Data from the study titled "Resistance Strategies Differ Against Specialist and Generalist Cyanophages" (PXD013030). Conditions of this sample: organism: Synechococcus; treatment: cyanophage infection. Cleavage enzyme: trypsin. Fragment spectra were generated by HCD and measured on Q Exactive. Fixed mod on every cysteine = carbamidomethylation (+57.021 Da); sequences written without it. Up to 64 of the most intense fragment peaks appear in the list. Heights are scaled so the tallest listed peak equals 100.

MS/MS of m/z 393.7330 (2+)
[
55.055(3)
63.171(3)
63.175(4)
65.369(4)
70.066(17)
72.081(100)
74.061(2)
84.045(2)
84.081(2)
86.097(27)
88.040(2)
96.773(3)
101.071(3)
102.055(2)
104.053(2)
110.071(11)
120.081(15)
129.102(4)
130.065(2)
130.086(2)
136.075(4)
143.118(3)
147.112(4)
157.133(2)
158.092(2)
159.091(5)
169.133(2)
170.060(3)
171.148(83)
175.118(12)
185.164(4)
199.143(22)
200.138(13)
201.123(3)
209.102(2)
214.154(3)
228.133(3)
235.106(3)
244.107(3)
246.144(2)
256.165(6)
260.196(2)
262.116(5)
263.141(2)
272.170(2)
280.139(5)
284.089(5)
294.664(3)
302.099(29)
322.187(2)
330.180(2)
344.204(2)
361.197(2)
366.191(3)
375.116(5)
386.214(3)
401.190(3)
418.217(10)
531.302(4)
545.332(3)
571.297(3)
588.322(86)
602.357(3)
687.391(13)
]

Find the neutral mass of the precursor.
The expression (m/z − 1.00728) × 2 evaluates to 785.451 Da.

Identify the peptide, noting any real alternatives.
1. VVGLGWR (0.99)

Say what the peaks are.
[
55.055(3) ?
63.171(3) ?
63.175(4) ?
65.369(4) ?
70.066(17) ?
72.081(100) imm. V
74.061(2) ?
84.045(2) ?
84.081(2) ?
86.097(27) imm. L/I
88.040(2) ?
96.773(3) ?
101.071(3) ?
102.055(2) ?
104.053(2) ?
110.071(11) ?
120.081(15) ?
129.102(4) ?
130.065(2) ?
130.086(2) ?
136.075(4) ?
143.118(3) ?
147.112(4) ?
157.133(2) ?
158.092(2) y1-17
159.091(5) imm. W
169.133(2) ?
170.060(3) ?
171.148(83) a2
175.118(12) y1
185.164(4) ?
199.143(22) b2
200.138(13) ?
201.123(3) ?
209.102(2) ?
214.154(3) ?
228.133(3) internal GLG
235.106(3) ?
244.107(3) internal GW
246.144(2) ?
256.165(6) b3
260.196(2) ?
262.116(5) ?
263.141(2) ?
272.170(2) ?
280.139(5) ?
284.089(5) ?
294.664(3) y5(2+)
302.099(29) ?
322.187(2) ?
330.180(2) ?
344.204(2) ?
361.197(2) y2
366.191(3) ?
375.116(5) ?
386.214(3) ?
401.190(3) y3-17
418.217(10) y3
531.302(4) y4
545.332(3) ?
571.297(3) y5-17
588.322(86) y5
602.357(3) ?
687.391(13) y6
]

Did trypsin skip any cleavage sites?
None present.

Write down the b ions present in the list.
b2 and b3.

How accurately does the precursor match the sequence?
Calculation gives m/z 393.7347, hence an error of -4.3 ppm.

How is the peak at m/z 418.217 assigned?
m/z 418.217 is due to y3, that is, the last 3 residues (GWR), charge 1+.